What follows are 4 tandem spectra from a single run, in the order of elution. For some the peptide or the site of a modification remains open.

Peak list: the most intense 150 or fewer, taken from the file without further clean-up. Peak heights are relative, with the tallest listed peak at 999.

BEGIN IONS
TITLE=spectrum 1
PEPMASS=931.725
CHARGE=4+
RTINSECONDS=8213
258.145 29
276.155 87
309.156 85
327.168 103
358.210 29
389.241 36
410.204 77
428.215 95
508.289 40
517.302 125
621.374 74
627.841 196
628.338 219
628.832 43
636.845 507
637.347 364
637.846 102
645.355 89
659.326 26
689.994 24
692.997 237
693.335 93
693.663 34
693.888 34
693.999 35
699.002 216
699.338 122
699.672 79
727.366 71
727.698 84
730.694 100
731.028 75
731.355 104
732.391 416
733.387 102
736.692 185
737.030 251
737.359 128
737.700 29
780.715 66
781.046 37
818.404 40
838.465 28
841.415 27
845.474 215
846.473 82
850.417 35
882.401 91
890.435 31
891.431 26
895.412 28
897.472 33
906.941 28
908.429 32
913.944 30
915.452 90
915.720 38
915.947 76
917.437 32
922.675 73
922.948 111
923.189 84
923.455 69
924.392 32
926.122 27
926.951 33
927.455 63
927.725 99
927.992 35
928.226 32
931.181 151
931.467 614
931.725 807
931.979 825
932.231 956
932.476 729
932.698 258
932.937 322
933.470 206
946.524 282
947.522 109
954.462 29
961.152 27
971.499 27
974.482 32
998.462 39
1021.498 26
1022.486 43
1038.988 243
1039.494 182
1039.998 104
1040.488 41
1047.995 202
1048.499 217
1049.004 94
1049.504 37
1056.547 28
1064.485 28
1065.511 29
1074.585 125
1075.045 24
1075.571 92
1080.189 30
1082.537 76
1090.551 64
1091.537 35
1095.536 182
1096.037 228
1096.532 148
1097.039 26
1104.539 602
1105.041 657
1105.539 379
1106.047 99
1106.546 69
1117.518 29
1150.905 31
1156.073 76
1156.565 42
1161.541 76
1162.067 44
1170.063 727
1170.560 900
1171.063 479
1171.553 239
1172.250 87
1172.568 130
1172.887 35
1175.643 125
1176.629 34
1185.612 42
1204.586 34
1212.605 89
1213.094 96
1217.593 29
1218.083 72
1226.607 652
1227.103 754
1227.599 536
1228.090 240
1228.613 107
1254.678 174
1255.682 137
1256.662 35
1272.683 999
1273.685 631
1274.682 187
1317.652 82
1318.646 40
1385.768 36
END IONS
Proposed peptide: VISHAISEHVEDAGVHSGD(-h2o)ATLMLPTQTISQGAIEK [0.55]; else VISHAISEHVEDAGVHSGDAT(-h2o)LMLPTQTISQGAIEK [0.20]; else VISHAISEHVEDAGVHS(-h2o)GDATLMLPTQTISQGAIEK [0.10]; else none of these [0.15]
Peak identities (first sequence):
- 258.145: y(2)-H2O+
- 276.155: y(2)+
- 309.156: int(PTQ-H2O)
- 327.168: int(PTQ)
- 389.241: y(3)+
- 428.215: int(PTQT)
- 508.289: b(5)+
- 517.302: y(5)+
- 621.374: b(6)+
- 627.841: y(12)-H2O++
- 628.338: y(6)-NH3+
- 636.845: y(12)++
- 637.347: y(12)++ isotope
- 637.846: y(12)++ 2nd isotope
- 645.355: y(6)+
- 659.326: b(12)++
- 699.002: b(21)+++
- 699.338: b(21)+++ isotope
- 699.672: b(21)+++ 2nd isotope
- 727.366: y(21)+++
- 727.698: y(21)+++ isotope
- 732.391: y(7)+
- 736.692: b(22)+++
- 737.030: b(22)+++ isotope
- 737.359: b(22)+++ 2nd isotope
- 841.415: b(16)++
- 845.474: y(8)+
- 846.473: y(8)+ isotope
- 850.417: b(25)+++
- 927.455: p-NH3++++
- 931.725: p++++
- 931.979: p++++ isotope
- 932.231: p++++ 2nd isotope
- 932.476: p++++ 3rd isotope
- 946.524: y(9)+
- 947.522: y(9)+ isotope
- 1038.988: b(21)-H2O++
- 1039.494: b(21)-H2O++ isotope
- 1039.998: b(21)-H2O++ 2nd isotope
- 1047.995: b(21)++
- 1048.499: b(21)++ isotope
- 1049.004: b(21)++ 2nd isotope
- 1049.504: b(21)++ 3rd isotope
- 1074.585: y(10)+
- 1090.551: y(21)++
- 1095.536: b(22)-H2O++
- 1096.037: b(22)-H2O++ isotope
- 1096.532: b(22)-H2O++ 2nd isotope
- 1097.039: b(22)-H2O++ 3rd isotope
- 1104.539: b(22)++
- 1105.041: b(22)++ isotope
- 1105.539: b(22)++ 2nd isotope
- 1106.047: b(22)++ 3rd isotope
- 1170.063: b(23)++
- 1170.560: b(23)++ isotope
- 1171.063: b(23)++ 2nd isotope
- 1175.643: y(11)+
- 1217.593: b(24)-H2O++
- 1226.607: b(24)++
- 1227.103: b(24)++ isotope
- 1227.599: b(24)++ 2nd isotope
- 1228.090: b(24)++ 3rd isotope
- 1254.678: y(12)-H2O+
- 1255.682: y(12)-H2O+ isotope
- 1272.683: y(12)+
- 1273.685: y(12)+ isotope
- 1274.682: y(12)+ 2nd isotope
- 1317.652: b(12)+
- 1318.646: b(12)+ isotope
- 1385.768: y(13)+

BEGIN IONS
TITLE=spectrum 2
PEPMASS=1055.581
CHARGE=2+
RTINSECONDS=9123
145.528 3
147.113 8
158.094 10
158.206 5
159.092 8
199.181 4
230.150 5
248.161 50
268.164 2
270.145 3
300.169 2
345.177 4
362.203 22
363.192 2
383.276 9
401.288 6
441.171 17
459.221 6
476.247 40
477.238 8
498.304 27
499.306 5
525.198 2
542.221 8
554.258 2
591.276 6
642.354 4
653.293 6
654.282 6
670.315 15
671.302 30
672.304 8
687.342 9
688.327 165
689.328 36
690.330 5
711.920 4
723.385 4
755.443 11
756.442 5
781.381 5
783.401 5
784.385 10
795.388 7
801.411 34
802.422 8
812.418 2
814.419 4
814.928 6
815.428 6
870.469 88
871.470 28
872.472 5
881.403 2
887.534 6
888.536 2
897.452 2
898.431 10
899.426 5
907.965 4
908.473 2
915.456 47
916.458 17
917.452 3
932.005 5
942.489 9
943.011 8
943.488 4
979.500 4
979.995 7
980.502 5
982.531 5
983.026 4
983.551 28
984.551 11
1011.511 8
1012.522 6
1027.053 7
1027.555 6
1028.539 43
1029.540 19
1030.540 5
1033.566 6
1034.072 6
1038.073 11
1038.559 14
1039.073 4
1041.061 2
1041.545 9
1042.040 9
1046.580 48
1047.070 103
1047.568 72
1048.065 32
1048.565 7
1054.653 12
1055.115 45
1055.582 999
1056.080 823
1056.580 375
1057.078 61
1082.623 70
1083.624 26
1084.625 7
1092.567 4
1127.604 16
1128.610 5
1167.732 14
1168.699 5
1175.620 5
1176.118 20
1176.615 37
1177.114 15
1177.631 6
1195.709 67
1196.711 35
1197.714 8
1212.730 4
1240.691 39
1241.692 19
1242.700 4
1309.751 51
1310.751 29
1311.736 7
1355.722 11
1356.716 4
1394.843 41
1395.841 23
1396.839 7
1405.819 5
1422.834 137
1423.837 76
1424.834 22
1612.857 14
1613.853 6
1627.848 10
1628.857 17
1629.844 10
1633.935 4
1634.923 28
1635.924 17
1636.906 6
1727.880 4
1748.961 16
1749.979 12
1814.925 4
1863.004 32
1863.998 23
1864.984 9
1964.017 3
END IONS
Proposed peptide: LIRDGSIDLVINLPN(deam)NNTK [0.75]; else LIRDGSIDLVINLPNN(deam)NTK [0.20]
Peak identities (first sequence):
- 147.113: y(1)+
- 199.181: a(2)+
- 230.150: y(2)-H2O+
- 248.161: y(2)+
- 345.177: y(3)-NH3+
- 362.203: y(3)+
- 383.276: b(3)+
- 441.171: int(PN(deam)NN)
- 459.221: y(4)-NH3+
- 476.247: y(4)+
- 498.304: b(4)+
- 499.306: b(4)+ isotope
- 542.221: int(PN(deam)NNT)
- 591.276: y(5)+
- 642.354: b(6)+
- 670.315: y(6)-H2O+
- 671.302: y(6)-NH3+
- 672.304: y(6)-NH3+ isotope
- 688.327: y(6)+
- 689.328: y(6)+ isotope
- 690.330: y(6)+ 2nd isotope
- 711.920: b(13)++
- 755.443: b(7)+
- 756.442: b(7)+ isotope
- 783.401: y(7)-H2O+
- 784.385: y(7)-NH3+
- 801.411: y(7)+
- 870.469: b(8)+
- 871.470: b(8)+ isotope
- 872.472: b(8)+ 2nd isotope
- 897.452: y(8)-H2O+
- 898.431: y(8)-NH3+
- 915.456: y(8)+
- 916.458: y(8)+ isotope
- 932.005: b(17)++
- 942.489: y(17)++
- 982.531: b(18)++
- 983.026: b(18)++ isotope
- 983.551: b(9)+
- 984.551: b(9)+ isotope
- 1011.511: y(9)-NH3+
- 1012.522: y(9)-NH3+ isotope
- 1028.539: y(9)+
- 1029.540: y(9)+ isotope
- 1030.540: y(9)+ 2nd isotope
- 1046.580: p-H2O++
- 1047.070: p-NH3++
- 1047.568: p-NH3++ isotope
- 1048.065: p-NH3++ 2nd isotope
- 1048.565: p-NH3++ 3rd isotope
- 1055.582: p++
- 1056.080: p++ isotope
- 1056.580: p++ 2nd isotope
- 1057.078: p++ 3rd isotope
- 1082.623: b(10)+
- 1083.624: b(10)+ isotope
- 1084.625: b(10)+ 2nd isotope
- 1127.604: y(10)+
- 1128.610: y(10)+ isotope
- 1195.709: b(11)+
- 1196.711: b(11)+ isotope
- 1197.714: b(11)+ 2nd isotope
- 1240.691: y(11)+
- 1241.692: y(11)+ isotope
- 1242.700: y(11)+ 2nd isotope
- 1309.751: b(12)+
- 1310.751: b(12)+ isotope
- 1355.722: y(12)+
- 1356.716: y(12)+ isotope
- 1394.843: a(13)+
- 1395.841: a(13)+ isotope
- 1396.839: a(13)+ 2nd isotope
- 1405.819: b(13)-NH3+
- 1422.834: b(13)+
- 1423.837: b(13)+ isotope
- 1424.834: b(13)+ 2nd isotope
- 1612.857: y(15)+
- 1613.853: y(15)+ isotope
- 1634.923: b(15)+
- 1635.924: b(15)+ isotope
- 1727.880: y(16)+
- 1748.961: b(16)+
- 1863.004: b(17)+
- 1863.998: b(17)+ isotope

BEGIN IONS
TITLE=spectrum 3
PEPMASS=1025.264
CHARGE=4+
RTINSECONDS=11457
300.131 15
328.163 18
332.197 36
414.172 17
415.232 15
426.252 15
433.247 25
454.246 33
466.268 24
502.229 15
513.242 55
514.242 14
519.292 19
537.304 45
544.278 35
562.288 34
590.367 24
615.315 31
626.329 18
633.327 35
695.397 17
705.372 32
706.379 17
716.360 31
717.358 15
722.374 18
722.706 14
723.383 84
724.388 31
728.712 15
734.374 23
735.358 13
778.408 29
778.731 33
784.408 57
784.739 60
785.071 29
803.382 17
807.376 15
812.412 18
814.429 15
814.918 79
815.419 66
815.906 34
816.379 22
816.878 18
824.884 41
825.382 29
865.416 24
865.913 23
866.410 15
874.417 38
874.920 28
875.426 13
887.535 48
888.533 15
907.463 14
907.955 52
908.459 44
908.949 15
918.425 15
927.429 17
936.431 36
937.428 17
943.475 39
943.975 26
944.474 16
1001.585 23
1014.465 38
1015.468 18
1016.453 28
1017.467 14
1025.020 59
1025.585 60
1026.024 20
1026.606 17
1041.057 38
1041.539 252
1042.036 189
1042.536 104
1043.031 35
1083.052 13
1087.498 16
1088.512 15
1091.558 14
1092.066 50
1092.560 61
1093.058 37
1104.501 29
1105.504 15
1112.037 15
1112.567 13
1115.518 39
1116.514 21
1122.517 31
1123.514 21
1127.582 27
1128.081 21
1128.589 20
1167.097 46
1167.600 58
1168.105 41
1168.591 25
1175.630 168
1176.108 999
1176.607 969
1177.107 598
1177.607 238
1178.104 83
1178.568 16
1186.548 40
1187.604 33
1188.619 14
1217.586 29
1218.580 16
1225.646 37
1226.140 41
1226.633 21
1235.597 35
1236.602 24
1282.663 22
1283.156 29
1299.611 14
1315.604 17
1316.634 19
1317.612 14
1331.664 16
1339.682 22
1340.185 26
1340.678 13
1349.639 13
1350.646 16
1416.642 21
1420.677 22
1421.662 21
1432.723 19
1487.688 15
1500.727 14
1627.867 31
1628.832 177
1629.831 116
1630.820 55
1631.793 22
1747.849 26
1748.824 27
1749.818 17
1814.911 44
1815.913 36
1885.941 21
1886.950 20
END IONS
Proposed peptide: LFATEATSDWLNANNVPATPVAWPSQEGQ(deam)NPSLSSIRK [0.45]; else LFATEATSDWLNANNVPATPVAWPSQ(deam)EGQNPSLSSIRK [0.40]; else LFATEATSDWLNANNVPATPVAWPSQEGQN(deam)PSLSSIRK [0.05]
Peak identities (first sequence):
- 300.131: int(NAN)
- 328.163: int(NNV)
- 332.197: b(3)+
- 414.172: int(NANN)
- 415.232: b(4)-H2O+
- 433.247: b(4)+
- 454.246: int(PVAW)
- 466.268: int(PATPV)
- 502.229: int(SDWL)
- 537.304: int(PATPVA)
- 544.278: b(5)-H2O+
- 562.288: b(5)+
- 590.367: y(5)+
- 615.315: b(6)-H2O+
- 633.327: b(6)+
- 706.379: a(7)+
- 716.360: b(7)-H2O+
- 717.358: b(7)-H2O+ isotope
- 734.374: b(7)+
- 784.408: y(22)+++
- 784.739: y(22)+++ isotope
- 785.071: y(22)+++ 2nd isotope
- 814.918: y(15)++
- 815.419: y(15)++ isotope
- 887.535: y(8)+
- 888.533: y(8)+ isotope
- 907.955: y(16)++
- 908.459: y(16)++ isotope
- 918.425: b(9)-H2O+
- 936.431: b(9)+
- 937.428: b(9)+ isotope
- 943.475: y(17)++
- 943.975: y(17)++ isotope
- 944.474: y(17)++ 2nd isotope
- 1001.585: y(9)+
- 1041.539: y(19)++
- 1042.036: y(19)++ isotope
- 1042.536: y(19)++ 2nd isotope
- 1043.031: y(19)++ 3rd isotope
- 1083.052: y(20)-H2O++
- 1092.066: y(20)++
- 1092.560: y(20)++ isotope
- 1093.058: y(20)++ 2nd isotope
- 1104.501: b(10)-H2O+
- 1105.504: b(10)-H2O+ isotope
- 1122.517: b(10)+
- 1123.514: b(10)+ isotope
- 1127.582: y(21)++
- 1128.081: y(21)++ isotope
- 1128.589: y(21)++ 2nd isotope
- 1167.097: y(22)-H2O++
- 1167.600: y(22)-H2O++ isotope
- 1168.105: y(22)-H2O++ 2nd isotope
- 1176.108: y(22)++
- 1176.607: y(22)++ isotope
- 1177.107: y(22)++ 2nd isotope
- 1177.607: y(22)++ 3rd isotope
- 1217.586: b(11)-H2O+
- 1218.580: b(11)-H2O+ isotope
- 1225.646: y(23)++
- 1226.140: y(23)++ isotope
- 1226.633: y(23)++ 2nd isotope
- 1235.597: b(11)+
- 1236.602: b(11)+ isotope
- 1282.663: y(24)++
- 1283.156: y(24)++ isotope
- 1339.682: y(25)++
- 1340.185: y(25)++ isotope
- 1340.678: y(25)++ 2nd isotope
- 1349.639: b(12)+
- 1350.646: b(12)+ isotope
- 1420.677: b(13)+
- 1628.832: y(15)+
- 1629.831: y(15)+ isotope
- 1630.820: y(15)+ 2nd isotope
- 1747.849: b(16)+
- 1814.911: y(16)+
- 1815.913: y(16)+ isotope
- 1885.941: y(17)+
- 1886.950: y(17)+ isotope

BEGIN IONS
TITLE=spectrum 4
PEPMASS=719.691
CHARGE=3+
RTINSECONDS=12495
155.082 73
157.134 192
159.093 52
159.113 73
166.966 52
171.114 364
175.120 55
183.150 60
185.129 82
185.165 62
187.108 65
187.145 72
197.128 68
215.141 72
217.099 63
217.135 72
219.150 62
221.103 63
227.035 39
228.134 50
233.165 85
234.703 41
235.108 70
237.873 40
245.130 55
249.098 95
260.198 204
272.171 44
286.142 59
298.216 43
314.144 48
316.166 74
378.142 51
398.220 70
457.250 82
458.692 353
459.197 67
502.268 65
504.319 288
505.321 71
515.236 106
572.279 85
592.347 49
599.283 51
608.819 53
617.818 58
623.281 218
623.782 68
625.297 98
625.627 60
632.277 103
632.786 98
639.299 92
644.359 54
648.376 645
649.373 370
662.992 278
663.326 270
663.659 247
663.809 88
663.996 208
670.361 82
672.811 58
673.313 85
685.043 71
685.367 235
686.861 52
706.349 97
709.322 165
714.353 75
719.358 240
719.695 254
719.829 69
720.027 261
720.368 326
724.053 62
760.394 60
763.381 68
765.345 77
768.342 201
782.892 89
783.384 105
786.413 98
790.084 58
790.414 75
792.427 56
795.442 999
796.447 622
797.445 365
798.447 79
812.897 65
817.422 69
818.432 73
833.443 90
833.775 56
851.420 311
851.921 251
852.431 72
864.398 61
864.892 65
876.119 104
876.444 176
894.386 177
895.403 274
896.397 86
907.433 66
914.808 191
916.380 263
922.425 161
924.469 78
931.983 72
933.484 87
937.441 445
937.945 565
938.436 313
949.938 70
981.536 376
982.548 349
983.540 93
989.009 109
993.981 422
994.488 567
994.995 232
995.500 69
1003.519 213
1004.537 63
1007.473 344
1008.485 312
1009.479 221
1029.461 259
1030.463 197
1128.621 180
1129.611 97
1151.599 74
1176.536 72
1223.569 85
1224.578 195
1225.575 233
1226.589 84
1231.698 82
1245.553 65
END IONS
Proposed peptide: AVIGDHGDEIFSVFGSPFLK + a sodium ion in place of a proton (+21.982 Da) (site open) [0.90]
Peak identities:
- 159.113: int(SV-CO)
- 171.114: b(2)+
- 187.108: int(SV)
- 217.099: int(FS-H2O)
- 217.135: int(PF-CO)
- 235.108: int(FS)
- 245.130: int(PF)
- 260.198: y(2)+
- 286.142: int(IGD)
- 398.220: y(7)++
- 458.692: b(9)++
- 459.197: b(9)++ isotope
- 504.319: y(4)+
- 505.321: y(4)+ isotope
- 515.236: b(10)++
- 623.281: b(12)-H2O++
- 623.782: b(12)-H2O++ isotope
- 625.297: y(17)+++
- 625.627: y(17)+++ isotope
- 632.277: b(12)++
- 648.376: y(6)+
- 649.373: y(6)+ isotope
- 662.992: y(18)+++
- 663.326: y(18)+++ isotope
- 663.659: y(18)+++ 2nd isotope
- 663.996: y(18)+++ 3rd isotope
- 672.811: b(13)-H2O++
- 673.313: b(13)-H2O++ isotope
- 719.695: p+++
- 720.027: p+++ isotope
- 720.368: p+++ 2nd isotope
- 765.345: b(8)+
- 782.892: y(14)++
- 795.442: y(7)+
- 796.447: y(7)+ isotope
- 797.445: y(7)+ 2nd isotope
- 798.447: y(7)+ 3rd isotope
- 851.420: y(15)++
- 851.921: y(15)++ isotope
- 852.431: y(15)++ 2nd isotope
- 916.380: b(9)+
- 937.441: y(17)++
- 937.945: y(17)++ isotope
- 981.536: y(9)+
- 982.548: y(9)+ isotope
- 993.981: y(18)++
- 994.488: y(18)++ isotope
- 994.995: y(18)++ 2nd isotope
- 995.500: y(18)++ 3rd isotope
- 1029.461: b(10)+
- 1030.463: b(10)+ isotope
- 1128.621: y(10)+
- 1176.536: b(11)+
- 1245.553: b(12)-H2O+

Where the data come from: The sample originates from Mus musculus. Proteins were cut into peptides with trypsin. Fragmentation: HCD; instrument: Q Exactive.